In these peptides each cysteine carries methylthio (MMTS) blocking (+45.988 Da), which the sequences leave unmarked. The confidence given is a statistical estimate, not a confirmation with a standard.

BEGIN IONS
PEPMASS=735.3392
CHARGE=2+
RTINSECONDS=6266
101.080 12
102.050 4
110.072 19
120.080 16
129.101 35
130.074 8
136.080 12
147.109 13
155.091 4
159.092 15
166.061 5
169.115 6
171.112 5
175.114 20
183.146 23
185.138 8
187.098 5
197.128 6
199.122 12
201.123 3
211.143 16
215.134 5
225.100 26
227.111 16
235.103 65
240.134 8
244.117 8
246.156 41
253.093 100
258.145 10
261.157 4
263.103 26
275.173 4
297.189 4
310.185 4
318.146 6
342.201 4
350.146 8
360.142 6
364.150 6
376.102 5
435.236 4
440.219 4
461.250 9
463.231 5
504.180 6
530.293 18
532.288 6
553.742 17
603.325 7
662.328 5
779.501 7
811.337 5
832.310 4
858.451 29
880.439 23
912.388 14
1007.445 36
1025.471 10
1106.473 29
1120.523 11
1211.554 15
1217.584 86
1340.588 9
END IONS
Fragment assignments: 110.072 -> immonium H; 225.100 -> a2; 246.156 -> y2; 253.093 -> b2; 350.146 -> b3; 360.142 -> int PIC; 435.236 -> a4; 463.231 -> b4; 662.328 -> y6; 858.451 -> y8; 1007.445 -> y9; 1120.523 -> y10; 1217.584 -> y11
Best hit: DHPICPVMLGDAR
Est. probability: 99%
Calculated mass: 1468.6625 Da; Mass error: +0.9 ppm; Intensity explained: 39%; Bonds covered: 6 of 12; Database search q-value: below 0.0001; Stretches of unproven order: D1-H2, P6-V7, M8-D11, A12-R13
Further peaks fit a co-eluting peptide: DFTPECQAAWQK (2+, m/z 735.31): 263.103 -> b2; 275.173 -> y2; 364.150 -> b3; 461.250 -> y3; 532.288 -> y4; 603.325 -> y5; 1106.473 -> y9

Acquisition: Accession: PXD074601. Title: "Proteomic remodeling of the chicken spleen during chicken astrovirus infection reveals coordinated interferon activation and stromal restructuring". The analysed material came from Gallus gallus. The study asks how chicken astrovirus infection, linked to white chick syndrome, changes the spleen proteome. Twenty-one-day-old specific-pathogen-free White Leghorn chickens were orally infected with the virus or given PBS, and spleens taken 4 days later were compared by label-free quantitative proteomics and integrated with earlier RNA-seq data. Conditions of this sample: strain: specific-pathogen-free White Leghorn; material: spleen; time: 4 days post-infection. The peptides come from proteins digested with trypsin. Spectrometer: Q Exactive.